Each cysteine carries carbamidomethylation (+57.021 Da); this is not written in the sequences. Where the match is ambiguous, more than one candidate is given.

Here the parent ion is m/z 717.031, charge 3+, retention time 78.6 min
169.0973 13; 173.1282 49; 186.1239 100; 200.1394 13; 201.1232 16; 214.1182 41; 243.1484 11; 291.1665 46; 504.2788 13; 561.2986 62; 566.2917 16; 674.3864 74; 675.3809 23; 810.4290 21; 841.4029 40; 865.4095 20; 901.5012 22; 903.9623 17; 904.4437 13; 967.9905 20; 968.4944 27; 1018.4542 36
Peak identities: 291.1665 -> y3; 504.2788 -> y5; 561.2986 -> y6; 674.3864 -> y7; 901.5012 -> y9; 968.4944 -> y18^2; 214.1182 -> b2; 1018.4542 -> b9; 186.1239 -> a2
Assignment: NVNKMNTSEVMNIIGNVSGK
Confidence: 0.90
Molecular formula: C88H153N27O31S2 | Theoretical neutral mass: 2148.0667 Da | Share of listed intensity explained: 61% | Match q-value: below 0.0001 | Protein match: Ribose-phosphate pyrophosphokinase 1 (prs1, Q8DWM2)

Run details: Organism of origin: Streptococcus mutans serotype C. Sample conditions: material: cytoplasmic membrane; medium: Terleckyj defined medium; genotype: sfp deletion. Protease used: trypsin. The instrument was Q Exactive HF.